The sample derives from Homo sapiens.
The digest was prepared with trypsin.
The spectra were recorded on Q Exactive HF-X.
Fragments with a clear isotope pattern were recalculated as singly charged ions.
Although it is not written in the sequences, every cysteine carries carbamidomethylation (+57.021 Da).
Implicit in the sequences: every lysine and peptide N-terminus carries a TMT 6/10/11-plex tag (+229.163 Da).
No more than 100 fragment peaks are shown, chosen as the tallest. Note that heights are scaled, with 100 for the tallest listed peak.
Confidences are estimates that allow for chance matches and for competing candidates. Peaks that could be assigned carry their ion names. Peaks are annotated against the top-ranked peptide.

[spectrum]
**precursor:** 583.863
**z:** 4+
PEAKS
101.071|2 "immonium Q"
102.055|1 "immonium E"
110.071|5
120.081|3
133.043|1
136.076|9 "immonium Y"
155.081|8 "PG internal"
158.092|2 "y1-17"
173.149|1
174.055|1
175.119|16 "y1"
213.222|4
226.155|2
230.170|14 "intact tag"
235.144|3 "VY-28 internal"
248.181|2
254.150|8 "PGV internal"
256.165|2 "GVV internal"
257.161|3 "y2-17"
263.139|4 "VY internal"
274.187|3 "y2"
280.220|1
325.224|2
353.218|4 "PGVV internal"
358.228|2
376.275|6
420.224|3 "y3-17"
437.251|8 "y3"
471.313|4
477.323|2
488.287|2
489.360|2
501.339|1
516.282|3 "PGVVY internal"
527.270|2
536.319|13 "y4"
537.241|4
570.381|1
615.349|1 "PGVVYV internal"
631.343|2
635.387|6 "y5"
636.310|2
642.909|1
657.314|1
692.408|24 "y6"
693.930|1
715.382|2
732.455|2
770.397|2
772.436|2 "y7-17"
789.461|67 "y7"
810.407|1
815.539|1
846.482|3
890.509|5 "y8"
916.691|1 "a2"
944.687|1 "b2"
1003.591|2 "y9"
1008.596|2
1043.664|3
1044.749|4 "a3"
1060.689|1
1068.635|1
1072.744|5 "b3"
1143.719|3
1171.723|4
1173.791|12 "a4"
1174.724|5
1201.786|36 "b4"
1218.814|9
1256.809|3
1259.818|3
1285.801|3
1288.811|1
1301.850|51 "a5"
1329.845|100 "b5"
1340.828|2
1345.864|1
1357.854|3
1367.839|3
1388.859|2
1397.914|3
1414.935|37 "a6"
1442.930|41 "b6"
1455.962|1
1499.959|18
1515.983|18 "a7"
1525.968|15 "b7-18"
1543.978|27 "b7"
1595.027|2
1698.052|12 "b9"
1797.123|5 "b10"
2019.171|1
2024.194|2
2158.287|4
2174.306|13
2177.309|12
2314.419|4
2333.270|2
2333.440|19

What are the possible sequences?
1) KKQEQLTPGVVYVR, probability 0.99